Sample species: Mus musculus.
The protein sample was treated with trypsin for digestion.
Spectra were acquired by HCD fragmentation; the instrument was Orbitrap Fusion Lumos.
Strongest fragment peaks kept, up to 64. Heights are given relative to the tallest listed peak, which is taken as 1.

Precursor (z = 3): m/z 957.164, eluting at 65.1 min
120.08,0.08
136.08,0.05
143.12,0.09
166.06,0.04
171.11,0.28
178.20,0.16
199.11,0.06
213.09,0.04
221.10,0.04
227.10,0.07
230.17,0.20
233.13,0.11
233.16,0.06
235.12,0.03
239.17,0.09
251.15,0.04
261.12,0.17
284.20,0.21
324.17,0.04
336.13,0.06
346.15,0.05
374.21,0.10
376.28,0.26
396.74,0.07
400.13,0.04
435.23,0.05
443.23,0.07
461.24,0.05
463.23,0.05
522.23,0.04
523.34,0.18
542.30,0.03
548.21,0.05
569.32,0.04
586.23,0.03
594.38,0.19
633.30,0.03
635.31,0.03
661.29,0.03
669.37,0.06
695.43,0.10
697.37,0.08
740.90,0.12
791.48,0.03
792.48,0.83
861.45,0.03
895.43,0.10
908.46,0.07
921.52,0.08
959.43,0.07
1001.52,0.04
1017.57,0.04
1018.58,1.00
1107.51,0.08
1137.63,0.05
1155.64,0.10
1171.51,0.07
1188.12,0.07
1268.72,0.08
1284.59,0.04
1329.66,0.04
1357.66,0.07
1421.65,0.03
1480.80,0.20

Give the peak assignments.
y1 +K(+229.16) = 376.28, y2 +F = 523.34, y3 +A = 594.38, y4 +T = 695.43, y5 +P = 792.48, y5²⁺ = 396.74, y6 +E = 921.52, y7 +P = 1018.58, y8 +H = 1155.64, y9 +I = 1268.72, y11 +PD = 1480.80, y11²⁺ = 740.90, b2 +VA = 171.11, b3 +L = 284.20, y8-H2O = 1137.63, y8-H2O²⁺ = 569.32, a2 = 143.12, internal PT = 199.11, internal DP = 213.09, internal PE = 227.10, internal PY-CO = 233.13, internal HP = 235.12, internal IH = 251.15, internal PY = 261.12, internal SVH = 324.17, internal PYL = 374.21, internal HM(+15.99)D = 400.13, internal PYLS = 461.24, internal PDIH = 463.23, internal PYLSVH = 697.37, immonium F = 120.08, immonium Y = 136.08, cleaved tag = 230.17

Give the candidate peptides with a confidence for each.
VALFPYLSVHM(+15.99)DPDIHPEPTAFK(+229.16)
Match probability: 95%

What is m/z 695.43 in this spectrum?
You are looking at y4 at m/z 695.43, which corresponds to the last 4 residues (TAFK), charge 1+.

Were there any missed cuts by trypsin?
No missed cleavages.

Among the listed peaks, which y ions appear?
y1, y2, y3, y4, y5, y6, y7, y8, y9 and y11.